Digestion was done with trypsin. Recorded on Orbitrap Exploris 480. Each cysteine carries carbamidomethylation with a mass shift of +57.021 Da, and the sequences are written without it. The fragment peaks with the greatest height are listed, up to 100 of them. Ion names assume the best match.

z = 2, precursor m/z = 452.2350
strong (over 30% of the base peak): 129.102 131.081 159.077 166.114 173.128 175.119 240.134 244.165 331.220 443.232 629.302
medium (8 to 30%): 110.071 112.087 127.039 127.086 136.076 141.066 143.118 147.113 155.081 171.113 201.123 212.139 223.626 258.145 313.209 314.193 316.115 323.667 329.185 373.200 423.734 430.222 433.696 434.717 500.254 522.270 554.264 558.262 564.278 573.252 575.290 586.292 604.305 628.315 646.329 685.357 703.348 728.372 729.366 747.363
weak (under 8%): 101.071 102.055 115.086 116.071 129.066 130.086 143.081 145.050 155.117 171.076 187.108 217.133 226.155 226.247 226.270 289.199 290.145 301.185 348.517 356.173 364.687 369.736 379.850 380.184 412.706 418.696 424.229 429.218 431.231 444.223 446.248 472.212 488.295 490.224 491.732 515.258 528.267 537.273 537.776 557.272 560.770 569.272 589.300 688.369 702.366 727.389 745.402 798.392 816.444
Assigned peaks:
102.055,imm E
112.087,imm R-17
131.081,a2
141.066,b2-18
143.118,internal-VA-28
159.077,b2
171.113,internal-VA
173.128,internal-TV-28
175.119,y1
201.123,internal-TV
240.134,b3-18
258.145,b3
301.185,a4
313.209,y2-18
314.193,y2-17
316.115,internal-AED
323.667,y5(2+)
329.185,b4
331.220,y2
356.173,b7-18(2+)
364.687,y6-17(2+)
373.200,y6(2+)
429.218,y3-17
443.232,p-18(2+)
446.248,y3
558.262,y4-17
573.252,b6
575.290,y4
628.315,y5-18
629.302,y5-17
646.329,y5
727.389,y6-18
728.372,y6-17
745.402,y6
Top hit: GTVAEDRR 0.99
Modifications: none
Molecular formula: C35H62N14O14
Monoisotopic mass: 902.4570 Da